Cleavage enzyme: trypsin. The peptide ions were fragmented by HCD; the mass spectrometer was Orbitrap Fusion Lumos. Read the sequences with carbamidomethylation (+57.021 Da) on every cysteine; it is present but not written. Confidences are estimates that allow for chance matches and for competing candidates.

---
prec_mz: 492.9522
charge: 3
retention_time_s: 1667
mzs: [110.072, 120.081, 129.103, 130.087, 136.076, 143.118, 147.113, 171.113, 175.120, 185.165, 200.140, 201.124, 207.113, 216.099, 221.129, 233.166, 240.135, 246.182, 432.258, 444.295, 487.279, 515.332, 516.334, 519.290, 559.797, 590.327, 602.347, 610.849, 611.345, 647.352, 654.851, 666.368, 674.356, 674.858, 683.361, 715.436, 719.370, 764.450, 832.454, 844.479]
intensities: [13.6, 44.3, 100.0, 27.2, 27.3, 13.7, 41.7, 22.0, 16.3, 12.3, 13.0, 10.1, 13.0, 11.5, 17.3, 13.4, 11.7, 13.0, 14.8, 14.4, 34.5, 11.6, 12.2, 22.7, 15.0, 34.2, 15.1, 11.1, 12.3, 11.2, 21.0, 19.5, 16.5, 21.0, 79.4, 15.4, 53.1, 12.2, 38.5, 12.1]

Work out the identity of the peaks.
120.081: immonium F
129.103: y1-H2O
130.087: y1-NH3
147.113: y1
240.135: b2-NH3
246.182: y2
487.279: precursor-NH3(3+)
559.797: b9(2+)
602.347: y5
610.849: y10(2+)
666.368: y11-NH3(2+)
715.436: y6
844.479: y7

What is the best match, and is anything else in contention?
{"KQTFKELQDIVK": "99%"}
Likely interfering peptide: IGSFNKIEASSGIR [z=3] - b2 171.113, y1 175.120, y4 432.258, y5 519.290, y6 590.327, b6 647.352, y7 719.370, y8 832.454